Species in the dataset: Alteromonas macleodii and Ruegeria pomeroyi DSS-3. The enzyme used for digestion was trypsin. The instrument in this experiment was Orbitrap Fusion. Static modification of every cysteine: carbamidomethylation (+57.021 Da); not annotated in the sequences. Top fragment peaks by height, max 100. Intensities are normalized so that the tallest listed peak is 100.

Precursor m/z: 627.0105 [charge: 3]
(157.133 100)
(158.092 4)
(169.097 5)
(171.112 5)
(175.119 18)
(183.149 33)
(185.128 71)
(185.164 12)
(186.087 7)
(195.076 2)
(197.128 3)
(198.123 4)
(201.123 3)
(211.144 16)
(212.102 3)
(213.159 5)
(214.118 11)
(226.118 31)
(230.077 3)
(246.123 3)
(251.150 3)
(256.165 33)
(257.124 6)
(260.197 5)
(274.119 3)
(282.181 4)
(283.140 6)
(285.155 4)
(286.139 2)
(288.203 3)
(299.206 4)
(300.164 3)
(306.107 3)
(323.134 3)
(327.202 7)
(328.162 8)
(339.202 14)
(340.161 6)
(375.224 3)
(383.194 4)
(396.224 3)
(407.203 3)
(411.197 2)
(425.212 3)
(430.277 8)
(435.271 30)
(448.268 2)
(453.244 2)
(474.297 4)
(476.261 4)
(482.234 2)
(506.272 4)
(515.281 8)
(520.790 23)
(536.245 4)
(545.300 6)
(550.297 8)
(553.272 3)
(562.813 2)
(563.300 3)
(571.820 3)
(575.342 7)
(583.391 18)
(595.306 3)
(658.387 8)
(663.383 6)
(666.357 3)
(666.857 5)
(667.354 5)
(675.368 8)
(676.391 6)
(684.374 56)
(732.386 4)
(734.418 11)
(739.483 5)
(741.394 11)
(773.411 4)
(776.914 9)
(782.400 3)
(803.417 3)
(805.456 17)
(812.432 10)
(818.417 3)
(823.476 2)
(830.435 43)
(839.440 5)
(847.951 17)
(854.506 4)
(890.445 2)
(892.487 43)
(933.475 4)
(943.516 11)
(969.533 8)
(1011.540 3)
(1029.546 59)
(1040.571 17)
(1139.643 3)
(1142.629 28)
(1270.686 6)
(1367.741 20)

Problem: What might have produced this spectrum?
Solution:
1. ALAAANPQLHSAALDFLR (confident)

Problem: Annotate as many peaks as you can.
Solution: [(157.133, "a(2)"), (158.092, "y(1)-NH3"), (175.119, "y(1)"), (185.128, "b(2)"), (186.087, "AN internal"), (198.123, "PQ-CO internal"), (212.102, "NP internal"), (214.118, "AAA internal"), (226.118, "PQ internal"), (251.150, "LH internal"), (256.165, "b(3)"), (257.124, "AAN internal"), (283.140, "ANP internal"), (288.203, "y(2)"), (299.206, "a(4)"), (327.202, "b(4)"), (328.162, "AAAN internal"), (339.202, "PQL internal"), (340.161, "NPQ internal"), (411.197, "ANPQ internal"), (435.271, "y(3)"), (453.244, "NPQL internal"), (476.261, "PQLH internal"), (506.272, "y(9)-H2O^2"), (515.281, "y(9)^2"), (550.297, "y(4)"), (562.813, "y(10)-H2O^2"), (563.300, "y(10)-NH3^2"), (571.820, "y(10)^2"), (663.383, "y(5)"), (675.368, "y(12)-H2O^2"), (684.374, "y(12)^2"), (732.386, "y(13)-H2O^2"), (734.418, "y(6)"), (741.394, "y(13)^2"), (776.914, "y(14)^2"), (805.456, "y(7)"), (812.432, "y(15)^2"), (839.440, "y(16)-NH3^2"), (847.951, "y(16)^2"), (892.487, "y(8)"), (969.533, "b(10)-H2O"), (1011.540, "y(9)-H2O"), (1029.546, "y(9)"), (1142.629, "y(10)"), (1270.686, "y(11)"), (1367.741, "y(12)")]

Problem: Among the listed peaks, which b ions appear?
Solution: b2, b3 and b4.

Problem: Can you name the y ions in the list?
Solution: y1, y2, y3, y4, y5, y6, y7, y8, y9, y10, y11, y12, y13, y14, y15 and y16.

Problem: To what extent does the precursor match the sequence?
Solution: Referenced to the computed m/z of 627.0110, the error is -0.8 ppm.